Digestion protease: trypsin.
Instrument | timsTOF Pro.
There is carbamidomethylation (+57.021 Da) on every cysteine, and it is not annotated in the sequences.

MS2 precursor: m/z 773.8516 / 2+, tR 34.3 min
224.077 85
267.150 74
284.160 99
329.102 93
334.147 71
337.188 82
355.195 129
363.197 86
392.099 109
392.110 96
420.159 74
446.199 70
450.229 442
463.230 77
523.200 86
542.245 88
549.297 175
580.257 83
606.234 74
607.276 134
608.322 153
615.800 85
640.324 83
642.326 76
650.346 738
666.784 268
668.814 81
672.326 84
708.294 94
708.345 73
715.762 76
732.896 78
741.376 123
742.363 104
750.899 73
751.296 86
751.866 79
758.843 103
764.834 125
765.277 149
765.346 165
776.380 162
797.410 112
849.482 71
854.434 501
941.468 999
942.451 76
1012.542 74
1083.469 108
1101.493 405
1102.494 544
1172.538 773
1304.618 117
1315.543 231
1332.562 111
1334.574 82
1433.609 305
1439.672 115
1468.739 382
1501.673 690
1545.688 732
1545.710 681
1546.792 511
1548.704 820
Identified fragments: {"363.197": "y3 +STR", "450.229": "y4 +S", "549.297": "y5 +V", "650.346": "y6 +T", "797.410": "y7 +F", "854.434": "y8 +G", "941.468": "y9 +S", "1101.493": "y10 +C", "1172.538": "y11 +A", "1332.562": "y12 +C", "666.784": "y12++", "1433.609": "y13 +T", "606.234": "b5", "542.245": "y10-H2O++", "1315.543": "y12-NH3", "1102.494": "y10 isotope"}
Peptide call: LTCACSGFTVSSTR
Estimated confidence: 99%
Precursor error: -1.9 ppm; Intensity explained: 43%; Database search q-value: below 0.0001